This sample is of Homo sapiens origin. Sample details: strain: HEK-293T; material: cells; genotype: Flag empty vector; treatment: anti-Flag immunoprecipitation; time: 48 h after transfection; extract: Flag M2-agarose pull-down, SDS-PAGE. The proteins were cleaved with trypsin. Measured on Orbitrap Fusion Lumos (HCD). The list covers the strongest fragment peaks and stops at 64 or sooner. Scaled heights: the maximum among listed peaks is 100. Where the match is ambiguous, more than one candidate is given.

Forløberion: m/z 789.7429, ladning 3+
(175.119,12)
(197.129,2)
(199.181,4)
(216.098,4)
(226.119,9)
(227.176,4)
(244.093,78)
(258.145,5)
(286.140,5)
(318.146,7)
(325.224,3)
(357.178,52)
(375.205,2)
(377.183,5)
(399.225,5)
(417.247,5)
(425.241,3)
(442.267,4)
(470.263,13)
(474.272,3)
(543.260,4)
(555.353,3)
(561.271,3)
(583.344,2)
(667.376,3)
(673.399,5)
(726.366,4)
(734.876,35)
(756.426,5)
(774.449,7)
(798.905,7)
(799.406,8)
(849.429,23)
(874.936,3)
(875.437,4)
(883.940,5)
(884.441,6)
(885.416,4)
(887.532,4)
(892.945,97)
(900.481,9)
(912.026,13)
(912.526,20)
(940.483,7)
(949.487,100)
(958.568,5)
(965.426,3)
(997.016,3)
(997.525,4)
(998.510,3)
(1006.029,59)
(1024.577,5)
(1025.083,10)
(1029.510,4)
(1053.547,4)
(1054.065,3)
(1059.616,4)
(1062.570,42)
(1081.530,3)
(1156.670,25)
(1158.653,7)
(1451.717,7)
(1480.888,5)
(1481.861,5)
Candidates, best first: {"(+57.02)-ADLLLSTQPGREEGSPLELER": "low, 40%", "AD(+57.02)LLLSTQPGREEGSPLELER": "very low, 35%", "another sequence or form": "very low, 25%"}
Positional isomers that this scan does not fully resolve.
Fragment ions (top candidate): {"949.49": "y17++", "892.95": "y16++", "244.09": "b2+", "1006.03": "y18++", "357.18": "b3+", "1062.57": "y19++", "734.88": "y13++", "849.43": "y15++", "470.26": "b4+", "175.12": "y1+", "900.48": "y8+", "226.12": "int(QP)", "799.41": "y14++ isotope", "798.91": "y14++", "940.48": "y17-H2O++", "1451.72": "y13-NH3+", "884.44": "y16-H2O++ isotope", "756.43": "y6+", "417.25": "y3+", "883.94": "y16-H2O++", "199.18": "int(LL-CO)", "997.53": "y18-NH3++", "726.37": "y13-NH3++", "227.18": "int(LL)", "442.27": "a4+", "216.10": "a2+", "997.02": "y18-H2O++", "1054.07": "y19-NH3++", "555.35": "a5+", "583.34": "b5+"}